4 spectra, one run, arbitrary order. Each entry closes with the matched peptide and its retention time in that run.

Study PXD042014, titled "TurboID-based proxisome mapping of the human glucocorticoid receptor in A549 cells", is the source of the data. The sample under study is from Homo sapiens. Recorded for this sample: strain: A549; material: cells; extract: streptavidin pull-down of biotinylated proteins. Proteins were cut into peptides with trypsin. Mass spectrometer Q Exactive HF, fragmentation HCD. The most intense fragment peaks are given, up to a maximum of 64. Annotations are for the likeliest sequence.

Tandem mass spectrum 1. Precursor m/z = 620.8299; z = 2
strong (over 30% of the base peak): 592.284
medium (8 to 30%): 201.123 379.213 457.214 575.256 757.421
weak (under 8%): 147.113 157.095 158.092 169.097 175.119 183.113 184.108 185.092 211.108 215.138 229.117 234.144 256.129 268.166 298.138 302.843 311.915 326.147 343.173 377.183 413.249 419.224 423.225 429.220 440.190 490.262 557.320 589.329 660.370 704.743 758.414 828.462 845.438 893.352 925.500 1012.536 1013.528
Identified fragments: 147.113 is y1 +K, 234.144 is y2 +S, 419.224 is y4 +GQ, 490.262 is y5 +A, 589.329 is y6 +V, 660.370 is y7 +A, 757.421 is y8 +P, 379.213 is y8^2, 828.462 is y9 +A, 925.500 is y10 +P, 1012.536 is y11 +S, 229.117 is b2 +EV, 211.108 is b2-18, 298.138 is b3-18, 201.123 is a2, 256.129 is SPA internal, 268.166 is PAV internal
Possible identities:
- EVSPAPAVAGQSK - almost certain, 99%
tR = 23.5 min

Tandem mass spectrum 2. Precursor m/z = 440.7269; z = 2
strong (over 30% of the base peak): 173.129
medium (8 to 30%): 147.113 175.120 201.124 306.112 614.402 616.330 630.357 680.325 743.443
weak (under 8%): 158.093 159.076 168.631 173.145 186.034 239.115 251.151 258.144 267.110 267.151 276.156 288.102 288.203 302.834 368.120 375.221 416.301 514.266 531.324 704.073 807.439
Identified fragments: 147.113 is y1 +K, 276.156 is y2 +E, 375.221 is y3 +V, 680.325 is y6 +GTM[Oxidation], 201.124 is b2 +SI, 258.144 is b3 +G, 616.330 is y6-64, 173.129 is a2, 159.076 is GT internal, 288.102 is GTM[Oxidation]-18 internal, 306.112 is GTM[Oxidation] internal
Possible identities:
- SIGTM[Oxidation]VEK - almost certain, 98%
tR = 19.5 min

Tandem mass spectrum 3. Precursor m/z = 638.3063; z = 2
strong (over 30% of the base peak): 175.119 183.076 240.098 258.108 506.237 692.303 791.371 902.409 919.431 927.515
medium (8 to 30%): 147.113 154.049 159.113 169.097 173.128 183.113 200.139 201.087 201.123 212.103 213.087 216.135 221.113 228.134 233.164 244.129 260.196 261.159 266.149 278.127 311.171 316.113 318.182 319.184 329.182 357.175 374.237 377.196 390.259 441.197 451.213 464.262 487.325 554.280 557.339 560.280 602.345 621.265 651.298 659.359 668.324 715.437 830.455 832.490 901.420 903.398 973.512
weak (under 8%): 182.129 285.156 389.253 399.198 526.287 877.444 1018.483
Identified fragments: 175.119 is y1 +R, 278.127 is y2 +C, 377.196 is y3 +V, 506.237 is y4 +E, 621.265 is y5 +D, 692.303 is y6 +A, 791.371 is y7 +V, 919.431 is y8 +Q, 201.087 is b2 +[Acetyl]-AS, 258.108 is b3 +G, 357.175 is b4 +V, 901.420 is y8-18, 902.409 is y8-17, 451.213 is y8-18^2, 183.076 is b2-18, 240.098 is b3-18, 329.182 is a4, 200.139 is VQ-28 internal, 228.134 is VQ internal, 244.129 is SGV internal, 285.156 is GVQ internal, 316.113 is ADE internal
Possible identities:
- [Acetyl]-ASGVQVADEVCR - almost certain, 99%
tR = 48.5 min

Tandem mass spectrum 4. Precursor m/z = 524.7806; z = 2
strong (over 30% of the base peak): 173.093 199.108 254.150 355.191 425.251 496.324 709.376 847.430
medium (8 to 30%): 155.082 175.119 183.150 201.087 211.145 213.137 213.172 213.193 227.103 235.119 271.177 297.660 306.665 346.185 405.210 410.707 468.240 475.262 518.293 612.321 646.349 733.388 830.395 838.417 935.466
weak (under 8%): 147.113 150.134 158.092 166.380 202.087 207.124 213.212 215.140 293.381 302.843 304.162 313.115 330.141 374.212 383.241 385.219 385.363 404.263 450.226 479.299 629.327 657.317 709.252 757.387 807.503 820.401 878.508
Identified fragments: 175.119 is y1 +R, 374.212 is y3 +QA, 475.262 is y4 +T, 612.321 is y5 +H, 306.665 is y5^2, 709.376 is y6 +P, 355.191 is y6^2, 838.417 is y7 +E, 935.466 is y8 +P, 468.240 is y8^2, 211.145 is b2 +IP, 158.092 is y1-17, 297.660 is y5-18^2, 346.185 is y6-18^2, 820.401 is y7-18, 410.707 is y7-18^2, 183.150 is a2
Possible identities:
- IPEPHTQAR - almost certain, 99%
Probably co-isolated: AENSQLTER, charge 2, m/z 524.26; its peaks: 201.087 is b2, 304.162 is y2, 405.210 is y3, 518.293 is y4, 646.349 is y5, 733.388 is y6, 847.430 is y7
tR = 17.8 min